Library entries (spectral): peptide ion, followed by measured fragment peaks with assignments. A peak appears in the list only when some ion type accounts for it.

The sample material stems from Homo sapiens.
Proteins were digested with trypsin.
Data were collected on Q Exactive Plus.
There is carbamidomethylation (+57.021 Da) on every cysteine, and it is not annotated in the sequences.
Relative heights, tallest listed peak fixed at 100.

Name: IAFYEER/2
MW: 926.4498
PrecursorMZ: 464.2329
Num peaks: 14
120.081 47 Imm-F
157.133 37 a2
158.091 7 y1-NH3
175.119 29 y1
185.131 28 b2
283.142 13 int FY-CO
287.134 4 y2-NH3
293.112 2 int YE
304.161 33 y2
311.139 3 int FY
433.203 17 y3
596.266 43 y4
743.333 100 y5
814.370 81 y6
Estimated confidence: 99%

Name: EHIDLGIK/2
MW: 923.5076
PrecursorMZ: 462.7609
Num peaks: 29
130.086 42 y1-NH3
143.118 1 int LG-CO
147.112 41 y1
171.113 1 int LG
201.123 4 int ID-CO
223.154 4 int HI-CO
229.118 6 int ID
239.112 5 a2
249.098 100 b2-H2O
251.149 5 int HI
260.196 11 y2
267.108 35 b2
284.197 3 int LGI
286.139 16 int DLG
317.217 18 y3
362.181 14 b3-H2O
366.177 6 int HID
380.193 8 b3
398.238 31 y7^2
399.221 17 int IDLG
430.302 43 y4
453.755 14 precursor-H2O^2
477.209 44 b4-H2O
495.219 6 b4
545.330 32 y5
590.294 7 b5-H2O
647.313 27 b6-H2O
658.412 51 y6
665.322 12 b6
Estimated confidence: 99%

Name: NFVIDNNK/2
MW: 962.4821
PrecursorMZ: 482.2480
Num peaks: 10
120.081 48 Imm-F
147.113 40 y1
234.123 100 a2
245.090 7 b2-NH3
262.119 27 b2
361.185 18 b3
375.198 22 y3
490.224 30 y4
603.308 78 y5
702.378 58 y6
Estimated confidence: 98%

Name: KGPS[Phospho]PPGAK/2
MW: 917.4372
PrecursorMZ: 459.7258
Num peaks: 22
129.102 67 y1-H2O
130.085 15 y1-NH3
147.113 20 y1
155.082 2 int GP
169.097 6 b2-NH3
186.124 6 b2
200.139 1 y2-H2O
218.150 2 y2
265.056 2 int PS[Phospho]
269.653 2 y6-H3PO4^2
275.171 7 y3
323.170 3 int PPGA
352.198 22 b4-H3PO4
367.168 9 y7^2
372.223 15 y4
410.737 63 precursor-H3PO4^2
469.277 100 y5
538.299 9 y6-H3PO4
603.323 8 b7-H3PO4
635.351 16 y7-H3PO4
674.361 19 b8-H3PO4
692.371 23 y8-H3PO4
Estimated confidence: 99%

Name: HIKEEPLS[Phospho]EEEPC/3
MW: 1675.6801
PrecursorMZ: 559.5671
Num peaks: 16
133.043 9 Imm-C(cam)
179.048 53 y1
183.148 6 int PL-CO
211.143 2 int PL
223.155 23 a2
241.081 6 int EE-H2O
251.150 21 b2
259.091 5 int EE
276.100 100 y2
424.237 7 b7^2
458.747 4 b8-H3PO4^2
500.271 3 int IKEE
523.268 41 b9-H3PO4^2
587.789 40 b10-H3PO4^2
637.329 17 b5
652.309 26 b11-H3PO4^2
Estimated confidence: 99%